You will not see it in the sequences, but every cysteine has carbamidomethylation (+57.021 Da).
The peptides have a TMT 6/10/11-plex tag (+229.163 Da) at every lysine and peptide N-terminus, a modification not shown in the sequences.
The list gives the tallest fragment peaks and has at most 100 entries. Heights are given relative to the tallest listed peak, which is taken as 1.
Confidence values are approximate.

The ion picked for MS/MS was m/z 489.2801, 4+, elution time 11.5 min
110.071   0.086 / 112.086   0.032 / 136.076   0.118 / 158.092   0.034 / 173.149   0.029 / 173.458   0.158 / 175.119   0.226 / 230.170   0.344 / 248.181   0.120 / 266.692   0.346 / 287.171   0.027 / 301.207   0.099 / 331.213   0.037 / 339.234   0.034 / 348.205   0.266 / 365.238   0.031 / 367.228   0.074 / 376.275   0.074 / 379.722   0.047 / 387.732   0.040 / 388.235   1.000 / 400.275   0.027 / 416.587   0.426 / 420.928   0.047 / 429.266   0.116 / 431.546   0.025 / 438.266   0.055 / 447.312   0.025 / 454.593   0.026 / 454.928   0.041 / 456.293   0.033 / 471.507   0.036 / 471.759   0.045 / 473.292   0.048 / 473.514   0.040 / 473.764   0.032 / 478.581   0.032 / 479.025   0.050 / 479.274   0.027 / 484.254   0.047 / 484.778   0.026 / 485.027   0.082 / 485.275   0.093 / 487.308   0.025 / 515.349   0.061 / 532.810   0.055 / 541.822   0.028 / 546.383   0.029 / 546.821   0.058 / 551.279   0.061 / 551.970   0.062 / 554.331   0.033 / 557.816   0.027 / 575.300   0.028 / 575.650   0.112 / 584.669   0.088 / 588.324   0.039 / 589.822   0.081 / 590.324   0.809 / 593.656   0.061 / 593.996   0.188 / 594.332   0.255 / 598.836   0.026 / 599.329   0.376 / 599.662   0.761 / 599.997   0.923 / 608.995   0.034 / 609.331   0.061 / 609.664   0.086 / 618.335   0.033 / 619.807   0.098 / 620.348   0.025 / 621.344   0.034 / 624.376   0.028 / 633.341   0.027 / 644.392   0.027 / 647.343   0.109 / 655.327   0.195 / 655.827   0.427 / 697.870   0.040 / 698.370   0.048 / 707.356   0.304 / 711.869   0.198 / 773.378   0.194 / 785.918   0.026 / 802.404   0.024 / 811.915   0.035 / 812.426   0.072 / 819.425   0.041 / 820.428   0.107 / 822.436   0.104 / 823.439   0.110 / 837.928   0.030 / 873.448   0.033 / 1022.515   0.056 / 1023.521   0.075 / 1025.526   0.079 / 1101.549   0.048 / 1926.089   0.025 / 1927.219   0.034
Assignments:
imm. R-17 112.086
imm. Y 136.076
y1-17 158.092
y1 175.119
tag ion 230.170
y2(2+) 266.692
b1 301.207
y3(2+) 331.213
y4-17(2+) 379.722
y4(2+) 388.235
y6(3+) 416.587
b2 429.266
y7(3+) 454.928
precursor-18(4+) 484.778
precursor-17(4+) 485.027
precursor-17(4+) iso1 485.275
y2-17 515.349
b5(2+) 532.810
y9(3+) 551.970
b3-17 575.300
b6(2+) 590.324
b9(3+) 593.996
b9(3+) iso1 594.332
y6(2+) 624.376
y3-17 644.392
b7(2+) 647.343
b4 707.356
b8(2+) 711.869
Peptide: AQYDKDNEKR (99%)
Mods: only the fixed ones
Chemical formula: C76[13C]12H143N20[15N]3O26
Monoisotopic mass: 1953.0888 Da
Mass error: +1.3 ppm
Matched intensity: 45%
Source protein: Protein FAM228B (FAM228B, P0C875)
Location: 160-169
Taxon: Homo sapiens
Precursor neutral mass: 1953.091 Da

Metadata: The sample was obtained from Homo sapiens. Sample details: material: sperm from semen; clinical group: normal. The proteins had been digested by trypsin. The measurements used Orbitrap Fusion as the mass spectrometer and HCD for fragmentation.